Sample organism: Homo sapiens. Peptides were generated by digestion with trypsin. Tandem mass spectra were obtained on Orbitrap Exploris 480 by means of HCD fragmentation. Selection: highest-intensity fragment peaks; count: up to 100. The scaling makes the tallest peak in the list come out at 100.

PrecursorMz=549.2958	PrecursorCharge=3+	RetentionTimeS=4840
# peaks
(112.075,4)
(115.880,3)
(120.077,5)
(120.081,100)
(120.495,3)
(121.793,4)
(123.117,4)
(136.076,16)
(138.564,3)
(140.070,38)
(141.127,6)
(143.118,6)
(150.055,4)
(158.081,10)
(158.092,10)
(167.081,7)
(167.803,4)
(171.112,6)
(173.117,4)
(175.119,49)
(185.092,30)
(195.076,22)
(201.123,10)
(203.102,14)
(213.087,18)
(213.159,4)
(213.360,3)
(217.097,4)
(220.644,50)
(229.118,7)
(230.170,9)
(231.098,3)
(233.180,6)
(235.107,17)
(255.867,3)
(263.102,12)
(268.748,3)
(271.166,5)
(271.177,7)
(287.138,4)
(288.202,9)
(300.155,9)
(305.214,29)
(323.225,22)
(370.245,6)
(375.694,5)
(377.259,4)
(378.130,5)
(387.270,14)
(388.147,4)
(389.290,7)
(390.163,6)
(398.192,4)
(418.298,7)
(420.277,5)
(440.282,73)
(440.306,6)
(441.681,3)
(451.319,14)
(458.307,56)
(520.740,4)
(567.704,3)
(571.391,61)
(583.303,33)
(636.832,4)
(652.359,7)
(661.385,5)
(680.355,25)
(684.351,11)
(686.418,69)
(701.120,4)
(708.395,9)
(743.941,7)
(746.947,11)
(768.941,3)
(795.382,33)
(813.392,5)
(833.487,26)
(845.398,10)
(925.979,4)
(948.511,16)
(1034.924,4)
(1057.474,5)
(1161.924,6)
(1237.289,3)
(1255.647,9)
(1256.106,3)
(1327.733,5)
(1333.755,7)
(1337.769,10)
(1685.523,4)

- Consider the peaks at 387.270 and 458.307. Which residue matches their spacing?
  Difference 71.037, in line with alanine (A) (residue mass 71.037).

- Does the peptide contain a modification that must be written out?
  Yes, the peptide carries a TMTpro tag on the N-terminus.

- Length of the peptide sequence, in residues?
  Residues: 11.

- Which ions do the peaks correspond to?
  175.119 [y1]; 288.202 [y2]; 387.270 [y3]; 458.307 [y4]; 571.391 [y5]; 686.418 [y6]; 833.487 [y7]; 948.511 [y8]; 813.392 [b4]; 158.092 [y1-NH3]; 271.177 [y2-NH3]; 370.245 [y3-NH3]; 680.355 [b3-H2O]; 795.382 [b4-H2O]; 1057.474 [b6-H2O]; 143.118 [AV-CO internal]; 171.112 [AV internal]; 201.123 [DI-CO internal]; 213.159 [VL internal]; 229.118 [DI internal]; 235.107 [DF-CO internal]; 263.102 [DF internal]; 300.155 [DIA internal]; 378.130 [DFD internal]; 120.081 [imm(F)]; 136.076 [imm(Y)]; 305.214 [intact tag]

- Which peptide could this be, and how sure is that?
  [+304.2071]-ETYDFDIAVLR (0.99)

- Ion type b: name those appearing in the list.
  b4.